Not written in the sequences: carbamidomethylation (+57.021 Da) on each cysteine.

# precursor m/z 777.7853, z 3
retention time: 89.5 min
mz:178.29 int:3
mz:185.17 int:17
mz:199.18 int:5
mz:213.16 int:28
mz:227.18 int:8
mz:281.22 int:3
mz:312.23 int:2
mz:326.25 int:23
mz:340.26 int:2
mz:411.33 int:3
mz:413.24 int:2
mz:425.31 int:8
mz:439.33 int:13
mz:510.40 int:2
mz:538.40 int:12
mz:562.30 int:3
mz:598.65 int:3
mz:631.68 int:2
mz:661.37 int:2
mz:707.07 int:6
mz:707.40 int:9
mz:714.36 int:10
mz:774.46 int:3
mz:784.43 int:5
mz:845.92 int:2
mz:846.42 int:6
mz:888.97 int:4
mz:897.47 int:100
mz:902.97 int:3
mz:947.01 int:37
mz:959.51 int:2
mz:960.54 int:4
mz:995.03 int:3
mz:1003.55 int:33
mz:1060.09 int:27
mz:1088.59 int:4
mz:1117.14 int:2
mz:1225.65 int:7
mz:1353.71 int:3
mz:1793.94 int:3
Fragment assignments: y4 (562.30), y5 (661.37), y6 (774.46), y7 (960.54), y8 (1088.59), y9 (1225.65), y10 (1353.71), y12++ (784.43), y14 (1793.94), y14++ (897.47), y15++ (947.01), y16++ (1003.55), y17++ (1060.09), y17+++ (707.07), b2 (213.16), b3 (326.25), b4 (439.33), b5 (538.40), y14-NH3++ (888.97), a2 (185.17), a4 (411.33), a5 (510.40), internal-LI-CO (199.18), internal-LI (227.18), internal-LII (340.26), y17+++ M+1 (707.40)
Candidate: VLIIVPETLQHQWLVE[+14.0157]MLR
Probability correct: 0.80

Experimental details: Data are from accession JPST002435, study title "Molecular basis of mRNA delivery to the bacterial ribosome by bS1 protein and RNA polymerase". The sample material stems from Escherichia coli. Digestion was done with trypsin. Instrument: Orbitrap Fusion Lumos (fragmentation by HCD).